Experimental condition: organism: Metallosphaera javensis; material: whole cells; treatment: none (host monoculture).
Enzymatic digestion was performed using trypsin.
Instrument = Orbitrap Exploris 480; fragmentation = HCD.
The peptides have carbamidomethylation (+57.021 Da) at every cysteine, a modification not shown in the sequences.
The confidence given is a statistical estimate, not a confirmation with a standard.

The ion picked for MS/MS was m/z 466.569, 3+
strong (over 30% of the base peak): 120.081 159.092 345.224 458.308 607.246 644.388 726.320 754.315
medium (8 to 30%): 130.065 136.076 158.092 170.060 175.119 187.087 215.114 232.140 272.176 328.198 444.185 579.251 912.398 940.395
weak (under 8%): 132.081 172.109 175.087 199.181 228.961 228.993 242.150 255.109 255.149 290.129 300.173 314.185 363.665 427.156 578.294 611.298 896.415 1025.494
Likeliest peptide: DRDGYFWILGR
Assignment confidence: 99%
PTMs: none
Molecular formula: C65H92N18O17
Theoretical neutral mass: 1396.6888 Da
Neutral mass: 1396.685 Da
Stretches of unproven order: D1-G4
Peaks accounted for: 175.119 -> y1, 232.140 -> y2, 345.224 -> y3, 458.308 -> y4, 644.388 -> y5, 444.185 -> b4, 607.246 -> b5, 754.315 -> b6, 940.395 -> b7, 158.092 -> y1-NH3, 215.114 -> y2-NH3, 328.198 -> y3-NH3, 314.185 -> y5-NH3^2, 255.109 -> b2-NH3, 427.156 -> b4-NH3, 579.251 -> a5, 726.320 -> a6, 912.398 -> a7, 272.176 -> internal-WI-CO, 300.173 -> internal-WI, 120.081 -> imm. F, 136.076 -> imm. Y, 159.092 -> imm. W